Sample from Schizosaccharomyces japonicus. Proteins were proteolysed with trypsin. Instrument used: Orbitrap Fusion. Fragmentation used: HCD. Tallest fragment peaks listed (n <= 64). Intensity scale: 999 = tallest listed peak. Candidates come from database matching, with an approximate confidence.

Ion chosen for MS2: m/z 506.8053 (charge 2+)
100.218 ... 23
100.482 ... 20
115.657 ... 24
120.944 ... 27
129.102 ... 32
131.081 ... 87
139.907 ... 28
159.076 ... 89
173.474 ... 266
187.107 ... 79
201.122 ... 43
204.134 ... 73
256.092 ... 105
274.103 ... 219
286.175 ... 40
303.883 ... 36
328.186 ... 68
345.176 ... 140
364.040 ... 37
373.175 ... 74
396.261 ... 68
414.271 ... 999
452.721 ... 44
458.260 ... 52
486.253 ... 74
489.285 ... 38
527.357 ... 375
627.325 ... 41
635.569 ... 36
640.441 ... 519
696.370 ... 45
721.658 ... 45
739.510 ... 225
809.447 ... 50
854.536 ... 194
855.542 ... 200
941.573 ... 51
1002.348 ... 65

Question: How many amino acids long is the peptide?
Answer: Its length is 10 residues.

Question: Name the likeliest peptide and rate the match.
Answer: ASDVLIPLGK - 99%

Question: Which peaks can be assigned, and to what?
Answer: y1-H2O = 129.102; a2 = 131.081; b2 = 159.076; y2-NH3 = 187.107; y2 = 204.134; b3-H2O = 256.092; b3 = 274.103; internal DVL = 328.186; a4 = 345.176; b4 = 373.175; y4-H2O = 396.261; y4 = 414.271; a5 = 458.260; b5 = 486.253; y5 = 527.357; y6 = 640.441; y7 = 739.510; y8 = 854.536; y8 13C = 855.542; y9 = 941.573

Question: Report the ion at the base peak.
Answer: The peak at m/z 414.271 is y4: the last 4 residues (PLGK), charge 1+.